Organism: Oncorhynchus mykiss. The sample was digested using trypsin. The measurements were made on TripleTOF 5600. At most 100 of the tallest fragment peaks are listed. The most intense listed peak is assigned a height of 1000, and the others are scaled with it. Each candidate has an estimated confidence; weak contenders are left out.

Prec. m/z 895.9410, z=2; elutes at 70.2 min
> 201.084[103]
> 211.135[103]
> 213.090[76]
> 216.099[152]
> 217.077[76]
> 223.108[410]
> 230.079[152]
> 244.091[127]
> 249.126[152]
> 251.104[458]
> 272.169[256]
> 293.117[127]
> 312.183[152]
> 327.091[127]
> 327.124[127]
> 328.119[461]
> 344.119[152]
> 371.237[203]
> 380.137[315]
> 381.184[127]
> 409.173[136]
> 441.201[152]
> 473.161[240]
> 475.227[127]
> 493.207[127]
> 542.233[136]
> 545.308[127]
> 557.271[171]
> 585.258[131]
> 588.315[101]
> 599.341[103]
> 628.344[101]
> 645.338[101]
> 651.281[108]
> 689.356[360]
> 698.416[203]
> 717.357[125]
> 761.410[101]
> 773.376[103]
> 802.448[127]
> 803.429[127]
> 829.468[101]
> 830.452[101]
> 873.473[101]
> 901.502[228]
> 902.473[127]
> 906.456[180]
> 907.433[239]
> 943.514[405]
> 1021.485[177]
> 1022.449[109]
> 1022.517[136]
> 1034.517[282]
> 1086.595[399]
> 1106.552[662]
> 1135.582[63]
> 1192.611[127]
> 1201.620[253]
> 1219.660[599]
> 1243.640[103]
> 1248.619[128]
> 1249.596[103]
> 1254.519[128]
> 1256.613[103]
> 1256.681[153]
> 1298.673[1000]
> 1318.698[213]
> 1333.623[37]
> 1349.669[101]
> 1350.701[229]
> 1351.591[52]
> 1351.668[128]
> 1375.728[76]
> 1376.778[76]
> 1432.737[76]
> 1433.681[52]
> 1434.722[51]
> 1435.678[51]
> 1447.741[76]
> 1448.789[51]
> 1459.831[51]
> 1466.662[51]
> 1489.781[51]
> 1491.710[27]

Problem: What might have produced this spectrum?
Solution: NDNEVLYNMVVEVPR
How sure: near certain

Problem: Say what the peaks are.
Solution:
272.17,y2
371.24,y3
599.34,y5
698.42,y6
829.47,y7
943.51,y8
1106.55,y9
1219.66,y10
1318.70,y11
1447.74,y12
230.08,b2
344.12,b3
473.16,b4
1201.62,y10-H2O
327.09,b3-NH3

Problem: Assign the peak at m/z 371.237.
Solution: mz=371.237; ion=y3; description=the last 3 residues (VPR), charge 1+